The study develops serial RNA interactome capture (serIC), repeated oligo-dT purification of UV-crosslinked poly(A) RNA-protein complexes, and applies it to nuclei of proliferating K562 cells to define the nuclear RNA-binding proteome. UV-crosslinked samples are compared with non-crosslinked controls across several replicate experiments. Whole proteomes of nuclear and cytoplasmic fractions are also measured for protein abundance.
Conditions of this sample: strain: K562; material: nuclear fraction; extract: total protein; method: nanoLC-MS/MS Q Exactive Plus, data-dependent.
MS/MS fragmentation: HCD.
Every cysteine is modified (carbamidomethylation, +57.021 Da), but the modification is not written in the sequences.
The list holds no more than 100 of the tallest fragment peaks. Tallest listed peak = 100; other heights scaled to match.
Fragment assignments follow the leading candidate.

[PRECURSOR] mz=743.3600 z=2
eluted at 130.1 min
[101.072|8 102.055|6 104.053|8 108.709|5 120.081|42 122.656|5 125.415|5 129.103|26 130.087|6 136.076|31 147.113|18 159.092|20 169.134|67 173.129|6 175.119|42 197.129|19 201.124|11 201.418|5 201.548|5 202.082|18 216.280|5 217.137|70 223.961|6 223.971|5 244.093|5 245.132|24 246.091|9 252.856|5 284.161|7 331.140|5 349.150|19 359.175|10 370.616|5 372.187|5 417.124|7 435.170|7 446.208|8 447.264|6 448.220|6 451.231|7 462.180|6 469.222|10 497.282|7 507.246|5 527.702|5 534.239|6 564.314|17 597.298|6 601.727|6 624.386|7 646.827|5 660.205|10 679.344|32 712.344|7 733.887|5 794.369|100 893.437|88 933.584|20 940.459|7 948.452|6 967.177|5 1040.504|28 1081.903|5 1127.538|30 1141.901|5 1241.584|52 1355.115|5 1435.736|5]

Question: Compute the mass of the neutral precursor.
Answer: The m/z less the proton mass (1.00728), all multiplied by 2, is 1484.705 Da.

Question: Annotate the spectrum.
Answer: 794.369 [y6]; 893.437 [y7]; 217.137 [a2]; 1241.584 [y10]; 120.081 [immonium F]; 175.119 [y1]; 679.344 [y5]; 1127.538 [y9]; 1040.504 [y8]; 245.132 [b2]; 349.150 [internal-NSF]; 202.082 [internal-NS]; 564.314 [y4]; 359.175 [b3]; 246.091 [internal-MN]; 104.053 [immonium M]; 446.208 [b4]; 451.231 [y3]; 448.220 [internal-NSFV]; 102.055 [immonium E]; 331.140 [internal-NSF-H2O]

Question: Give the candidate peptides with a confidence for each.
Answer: IMNSFVN(deam)DIFER
Assignment confidence: 99%